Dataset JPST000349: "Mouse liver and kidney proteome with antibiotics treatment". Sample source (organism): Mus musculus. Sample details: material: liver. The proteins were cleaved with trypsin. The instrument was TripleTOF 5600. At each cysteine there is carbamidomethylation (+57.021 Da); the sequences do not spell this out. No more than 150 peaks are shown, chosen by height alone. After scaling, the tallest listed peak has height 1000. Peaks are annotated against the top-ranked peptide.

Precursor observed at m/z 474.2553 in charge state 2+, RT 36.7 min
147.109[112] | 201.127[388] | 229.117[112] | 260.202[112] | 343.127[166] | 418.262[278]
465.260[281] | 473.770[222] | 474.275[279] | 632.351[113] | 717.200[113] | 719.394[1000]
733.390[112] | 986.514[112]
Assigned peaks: 418.262 -> y4, 632.351 -> y6 +DV, 719.394 -> y7 +S, 229.117 -> b2 +DL, 201.127 -> a2
Potential peptides: {"DLSDVSALK": "probable"}
Modified residues: none
Chemical formula: C40H70N10O16
Calculated monoisotopic mass: 946.4971 Da
Matched intensity: 56%
Cleavages seen: 3 of 8
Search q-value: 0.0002
Organism: Mus musculus
Precursor neutral mass: 946.496 Da
Order taken from the database: D1-L2, D4-V5, S6-K9